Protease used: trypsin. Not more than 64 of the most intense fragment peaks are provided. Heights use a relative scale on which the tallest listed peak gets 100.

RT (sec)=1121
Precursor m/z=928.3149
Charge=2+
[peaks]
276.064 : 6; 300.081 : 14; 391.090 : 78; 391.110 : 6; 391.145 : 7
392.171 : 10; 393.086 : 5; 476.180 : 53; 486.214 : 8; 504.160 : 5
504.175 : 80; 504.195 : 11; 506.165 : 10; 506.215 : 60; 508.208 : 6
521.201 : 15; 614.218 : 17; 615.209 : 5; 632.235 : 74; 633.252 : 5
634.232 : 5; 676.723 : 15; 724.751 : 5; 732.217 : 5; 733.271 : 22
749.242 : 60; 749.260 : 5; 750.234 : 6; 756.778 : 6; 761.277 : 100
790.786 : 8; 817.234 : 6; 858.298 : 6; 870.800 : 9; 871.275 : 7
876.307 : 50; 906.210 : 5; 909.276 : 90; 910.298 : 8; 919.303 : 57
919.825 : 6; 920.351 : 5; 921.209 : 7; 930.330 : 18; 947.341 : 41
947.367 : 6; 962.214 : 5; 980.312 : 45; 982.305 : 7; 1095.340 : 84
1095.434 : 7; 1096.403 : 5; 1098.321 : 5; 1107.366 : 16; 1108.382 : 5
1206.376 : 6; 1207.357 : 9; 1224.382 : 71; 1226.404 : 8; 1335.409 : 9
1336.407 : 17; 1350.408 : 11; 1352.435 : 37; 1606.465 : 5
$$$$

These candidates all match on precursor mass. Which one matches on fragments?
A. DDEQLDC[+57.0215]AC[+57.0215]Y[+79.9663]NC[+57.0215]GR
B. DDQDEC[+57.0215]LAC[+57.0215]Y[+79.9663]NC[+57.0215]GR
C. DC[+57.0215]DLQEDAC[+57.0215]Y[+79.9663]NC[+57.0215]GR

Answer: C

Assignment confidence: very strong, 99%
Peak annotations: 761.277 (b6), 909.276 (y6), 1095.340 (y8), 504.175 (b4), 391.090 (b3), 632.235 (b5), 1224.382 (y9), 506.215 (y4), 749.242 (y5), 919.303 (p-H2O^2), 476.180 (a4), 876.307 (b7), 980.312 (y7), 947.341 (b8), 1352.435 (y10), 733.271 (y11^2), 614.218 (b5-H2O), 1107.366 (b9), 676.723 (y10^2), 1350.408 (b10), 392.171 (y3), 870.800 (y13^2), 1335.409 (y10-NH3), 1207.357 (y9-NH3), 790.786 (y12^2), 858.298 (b7-H2O), 276.064 (b2), 1206.376 (y9-H2O), 615.209 (b5-NH3), 1606.465 (b12-H2O), 724.751 (y11-NH3^2), 732.217 (y5-NH3)